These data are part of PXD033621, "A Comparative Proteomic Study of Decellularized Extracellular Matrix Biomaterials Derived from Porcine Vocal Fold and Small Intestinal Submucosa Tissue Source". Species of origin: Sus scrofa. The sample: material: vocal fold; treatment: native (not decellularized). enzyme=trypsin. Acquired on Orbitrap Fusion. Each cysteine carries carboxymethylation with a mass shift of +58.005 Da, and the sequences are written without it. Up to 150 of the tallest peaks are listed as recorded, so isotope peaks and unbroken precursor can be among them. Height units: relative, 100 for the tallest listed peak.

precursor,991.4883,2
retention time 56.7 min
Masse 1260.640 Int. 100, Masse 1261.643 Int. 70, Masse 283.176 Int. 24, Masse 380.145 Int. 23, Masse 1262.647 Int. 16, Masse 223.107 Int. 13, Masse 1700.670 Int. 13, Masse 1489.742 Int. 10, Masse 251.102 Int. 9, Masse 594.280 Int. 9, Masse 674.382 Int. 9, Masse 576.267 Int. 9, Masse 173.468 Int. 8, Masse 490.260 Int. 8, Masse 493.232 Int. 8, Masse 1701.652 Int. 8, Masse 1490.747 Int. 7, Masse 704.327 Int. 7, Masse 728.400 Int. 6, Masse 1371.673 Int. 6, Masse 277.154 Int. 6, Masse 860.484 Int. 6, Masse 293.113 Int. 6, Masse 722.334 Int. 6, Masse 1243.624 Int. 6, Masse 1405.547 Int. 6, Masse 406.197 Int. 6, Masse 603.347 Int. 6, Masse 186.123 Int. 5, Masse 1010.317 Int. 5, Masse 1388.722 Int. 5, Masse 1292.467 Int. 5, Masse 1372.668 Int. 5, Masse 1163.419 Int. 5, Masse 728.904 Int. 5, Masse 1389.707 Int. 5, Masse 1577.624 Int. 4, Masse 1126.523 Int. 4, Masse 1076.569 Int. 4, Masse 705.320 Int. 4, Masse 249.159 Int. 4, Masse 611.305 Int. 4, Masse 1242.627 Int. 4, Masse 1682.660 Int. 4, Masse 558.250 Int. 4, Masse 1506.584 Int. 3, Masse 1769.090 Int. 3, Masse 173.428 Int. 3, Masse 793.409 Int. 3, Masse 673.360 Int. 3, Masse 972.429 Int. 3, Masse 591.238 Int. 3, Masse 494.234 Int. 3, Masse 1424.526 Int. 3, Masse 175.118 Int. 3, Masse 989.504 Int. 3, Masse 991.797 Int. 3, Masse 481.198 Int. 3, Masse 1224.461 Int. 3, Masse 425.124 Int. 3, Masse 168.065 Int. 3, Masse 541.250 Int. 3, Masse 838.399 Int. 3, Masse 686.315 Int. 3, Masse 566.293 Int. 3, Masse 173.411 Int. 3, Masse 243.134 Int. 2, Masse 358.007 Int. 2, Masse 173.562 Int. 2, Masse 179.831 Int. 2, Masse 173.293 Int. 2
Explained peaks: {"490.260": "y5", "603.347": "y6 +L", "674.382": "y7 +A", "860.484": "y9 +SV", "1076.569": "y11 +SE", "1260.640": "y13 +PS", "1388.722": "y14 +Q", "1489.742": "y15 +T", "251.102": "b2 +SY", "380.145": "b3 +E", "493.232": "b4 +L", "594.280": "b5 +T", "722.334": "b6 +Q", "1242.627": "y13-18", "1243.624": "y13-17", "1371.673": "y14-17", "793.409": "y16-17^2", "576.267": "b5-18", "704.327": "b6-18", "705.320": "b6-17", "223.107": "a2", "243.134": "internal EL", "293.113": "internal YE", "406.197": "internal YEL", "494.234": "b4 M+1", "1261.643": "y13 M+1", "1262.647": "y13 M+2", "1372.668": "y14-17 M+1", "1490.747": "y15 M+1"}
Suggested sequence: SYELTQPSSESVALGNTAK - 99%
PTMs: none
Mass error: -1.0 ppm
Share of listed intensity explained: 66%